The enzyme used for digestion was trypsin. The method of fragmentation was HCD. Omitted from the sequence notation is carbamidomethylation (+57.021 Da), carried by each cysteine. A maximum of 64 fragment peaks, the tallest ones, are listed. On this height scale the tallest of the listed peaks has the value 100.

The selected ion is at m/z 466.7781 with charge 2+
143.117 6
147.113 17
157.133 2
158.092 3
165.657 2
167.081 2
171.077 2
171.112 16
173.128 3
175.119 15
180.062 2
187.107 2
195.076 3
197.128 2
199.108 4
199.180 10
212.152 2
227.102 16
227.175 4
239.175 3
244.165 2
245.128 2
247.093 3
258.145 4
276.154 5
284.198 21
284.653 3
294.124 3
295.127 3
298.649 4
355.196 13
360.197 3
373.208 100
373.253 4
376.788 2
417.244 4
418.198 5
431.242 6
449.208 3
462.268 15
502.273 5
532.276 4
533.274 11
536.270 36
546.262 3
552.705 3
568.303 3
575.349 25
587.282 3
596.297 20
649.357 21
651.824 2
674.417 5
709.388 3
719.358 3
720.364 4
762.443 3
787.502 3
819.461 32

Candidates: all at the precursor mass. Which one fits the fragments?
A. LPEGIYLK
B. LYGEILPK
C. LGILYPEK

It's C: LGILYPEK. Compare the matched b and y ions: 2 for A, 3 for B and 9 for C.

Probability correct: 0.99
Peak annotations: 143.117 is a2; 147.113 is y1; 171.112 is b2; 199.108 is int(PE-CO); 199.180 is int(IL-CO); 227.102 is int(PE); 227.175 is int(IL); 258.145 is y2-H2O; 276.154 is y2; 284.198 is b3; 355.196 is y3-H2O; 373.208 is y3; 536.270 is y4; 649.357 is y5; 762.443 is y6; 819.461 is y7